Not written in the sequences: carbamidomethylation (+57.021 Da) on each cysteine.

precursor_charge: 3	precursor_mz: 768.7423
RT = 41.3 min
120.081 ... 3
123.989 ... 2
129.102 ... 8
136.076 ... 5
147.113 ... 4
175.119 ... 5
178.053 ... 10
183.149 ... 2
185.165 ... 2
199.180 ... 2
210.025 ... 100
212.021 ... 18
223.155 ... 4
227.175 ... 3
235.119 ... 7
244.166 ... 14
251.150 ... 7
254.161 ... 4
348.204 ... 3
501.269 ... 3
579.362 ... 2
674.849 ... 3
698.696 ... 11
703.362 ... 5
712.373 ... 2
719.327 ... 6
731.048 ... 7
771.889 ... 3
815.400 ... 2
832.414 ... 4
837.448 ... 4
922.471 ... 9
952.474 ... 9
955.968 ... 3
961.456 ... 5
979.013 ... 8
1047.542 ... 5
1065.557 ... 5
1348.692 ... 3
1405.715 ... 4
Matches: {"IPHLTISHGPWIDEEYKIR": "99%"}
Modified residues: none | Formula: C107H162N28O29 | Share of listed intensity explained: 31% | Species: Homo sapiens
Fragment ions: y1 +R at 175.119 | y4 +YKI at 579.362 | y6 +EE at 837.448 | y7 +D at 952.474 | y8 +I at 1065.557 | y10 +PW at 1348.692 | y10^2 at 674.849 | y11 +G at 1405.715 | y11^2 at 703.362 | y12^2 +H at 771.889 | y13^2 +S at 815.400 | y15^2 +TI at 922.471 | y16^2 +L at 979.013 | y17^2 +H at 1047.542 | y17^3 at 698.696 | y18^3 +P at 731.048 | b3 +IPH at 348.204 | a2 at 183.149 | Imm-Y at 136.076

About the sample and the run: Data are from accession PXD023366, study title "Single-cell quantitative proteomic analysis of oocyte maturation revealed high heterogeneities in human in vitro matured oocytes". Organism of origin: Homo sapiens. Conditions of this sample: material: oocyte (single cell); time: metaphase II; treatment: in vitro maturation. Proteins were proteolysed with trypsin. Instrument: Q Exactive HF; fragmentation: HCD.